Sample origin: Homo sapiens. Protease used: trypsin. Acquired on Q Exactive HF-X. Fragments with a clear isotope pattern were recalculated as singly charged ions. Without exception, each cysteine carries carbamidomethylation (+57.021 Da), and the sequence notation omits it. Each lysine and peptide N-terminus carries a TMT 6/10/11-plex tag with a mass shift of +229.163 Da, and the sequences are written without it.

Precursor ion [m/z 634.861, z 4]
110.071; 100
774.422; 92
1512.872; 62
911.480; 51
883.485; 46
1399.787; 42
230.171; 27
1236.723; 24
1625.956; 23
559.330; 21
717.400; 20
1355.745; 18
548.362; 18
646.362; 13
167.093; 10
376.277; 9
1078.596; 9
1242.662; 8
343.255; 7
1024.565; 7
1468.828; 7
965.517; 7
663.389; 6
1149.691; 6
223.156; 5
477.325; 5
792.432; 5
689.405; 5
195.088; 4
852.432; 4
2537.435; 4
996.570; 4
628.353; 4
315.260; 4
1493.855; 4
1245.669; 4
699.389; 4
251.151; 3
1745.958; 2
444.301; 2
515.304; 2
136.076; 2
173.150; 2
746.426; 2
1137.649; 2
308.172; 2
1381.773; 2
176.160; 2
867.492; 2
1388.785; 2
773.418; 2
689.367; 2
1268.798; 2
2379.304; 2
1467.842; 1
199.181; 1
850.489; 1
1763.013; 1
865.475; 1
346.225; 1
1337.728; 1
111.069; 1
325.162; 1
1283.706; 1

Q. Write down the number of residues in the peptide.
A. Number of residues: 17.

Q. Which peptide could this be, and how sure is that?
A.
#1 ITDSAGHILYSKEDATK 99%

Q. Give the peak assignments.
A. 110.07 H immonium; 136.08 Y immonium; 167.09 int. GH-CO; 195.09 int. GH; 223.16 int. HI-CO; 230.17 intact tag; 251.15 int. HI; 308.17 int. GHI; 315.26 a1; 343.26 b1; 376.28 y1; 444.30 b2; 477.33 y2; 548.36 y3; 559.33 b3; 628.35 b4-H2O; 646.36 b4; 663.39 y4; 689.37 int. SKED; 689.41 a5; 699.39 b5-H2O; 717.40 b5; 746.43 a6; 774.42 b6; 792.43 y5; 883.49 a7; 911.48 b7; 996.57 a8; 1024.57 b8; 1137.65 b9; 1149.69 y6; 1236.72 y7; 1381.77 y8-H2O; 1399.79 y8; 1512.87 y9; 1625.96 y10; 1763.01 y11

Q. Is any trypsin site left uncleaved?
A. Cleavage was missed after K12, for a total of 1.

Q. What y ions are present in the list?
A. y1, y2, y3, y4, y5, y6, y7, y8, y9, y10 and y11.

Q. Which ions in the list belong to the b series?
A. b1, b2, b3, b4, b5, b6, b7, b8 and b9.